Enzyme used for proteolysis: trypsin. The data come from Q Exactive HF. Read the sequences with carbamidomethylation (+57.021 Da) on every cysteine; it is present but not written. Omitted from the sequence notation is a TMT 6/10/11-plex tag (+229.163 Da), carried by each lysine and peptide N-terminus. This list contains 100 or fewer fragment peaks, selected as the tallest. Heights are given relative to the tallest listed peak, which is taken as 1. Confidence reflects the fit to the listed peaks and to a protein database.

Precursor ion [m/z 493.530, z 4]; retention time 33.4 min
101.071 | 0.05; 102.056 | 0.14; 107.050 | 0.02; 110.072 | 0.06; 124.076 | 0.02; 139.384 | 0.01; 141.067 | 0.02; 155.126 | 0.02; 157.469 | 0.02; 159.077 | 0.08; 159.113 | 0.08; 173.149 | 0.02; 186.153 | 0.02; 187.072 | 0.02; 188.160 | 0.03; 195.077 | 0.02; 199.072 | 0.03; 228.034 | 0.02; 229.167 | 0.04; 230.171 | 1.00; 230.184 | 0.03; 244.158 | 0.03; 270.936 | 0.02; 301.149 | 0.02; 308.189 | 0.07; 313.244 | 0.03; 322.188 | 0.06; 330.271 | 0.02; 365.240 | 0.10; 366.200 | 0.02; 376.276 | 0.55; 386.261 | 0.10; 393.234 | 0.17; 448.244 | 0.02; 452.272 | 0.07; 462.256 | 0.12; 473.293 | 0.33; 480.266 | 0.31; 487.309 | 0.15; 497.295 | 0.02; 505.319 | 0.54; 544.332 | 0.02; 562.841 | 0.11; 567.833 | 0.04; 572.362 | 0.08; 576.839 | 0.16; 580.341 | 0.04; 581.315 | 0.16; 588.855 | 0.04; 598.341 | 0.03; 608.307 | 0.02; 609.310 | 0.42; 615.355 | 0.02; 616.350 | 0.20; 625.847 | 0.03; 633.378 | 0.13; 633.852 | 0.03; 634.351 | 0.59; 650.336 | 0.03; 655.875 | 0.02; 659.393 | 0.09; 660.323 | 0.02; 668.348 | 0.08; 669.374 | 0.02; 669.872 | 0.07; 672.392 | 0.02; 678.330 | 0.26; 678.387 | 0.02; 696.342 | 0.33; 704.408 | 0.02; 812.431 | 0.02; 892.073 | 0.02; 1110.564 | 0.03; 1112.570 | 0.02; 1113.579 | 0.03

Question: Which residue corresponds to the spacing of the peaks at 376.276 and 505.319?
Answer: The difference is 129.043, which corresponds to glutamate (E), residue mass 129.043.

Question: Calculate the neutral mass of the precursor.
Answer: That works out to 1970.091 Da: (m/z − 1.00728) × 4.

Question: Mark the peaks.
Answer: 376.276 (y1+ +K), 505.319 (y2+ +E), 633.378 (y3+ +Q), 704.408 (y4+ +A), 588.855 (y6++ +KD), 393.234 (b1+ +Y), 480.266 (b2+ +S), 609.310 (b3+ +E), 696.342 (b4+ +S), 576.839 (b6++ +VK), 634.351 (b7++ +D), 669.872 (b8++ +A), 487.309 (y2-H2O+), 244.158 (y2-H2O++), 616.350 (y3-NH3+), 308.189 (y3-H2O++), 580.341 (y6-NH3++), 462.256 (b2-H2O+), 678.330 (b4-H2O+), 567.833 (b6-H2O++), 365.240 (a1+), 452.272 (a2+), 581.315 (a3+), 668.348 (a4+), 159.077 (internal-DA-CO), 187.072 (internal-DA), 473.293 (internal-KD), 544.332 (internal-KDA), 572.362 (internal-VKD), 659.393 (internal-SVKD), 672.392 (internal-KDAQ), 101.071 (immonium Q), 102.056 (immonium E), 230.171 (intact tag)

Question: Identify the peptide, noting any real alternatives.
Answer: {"YSESVKDAQEK": "very likely, 90%"}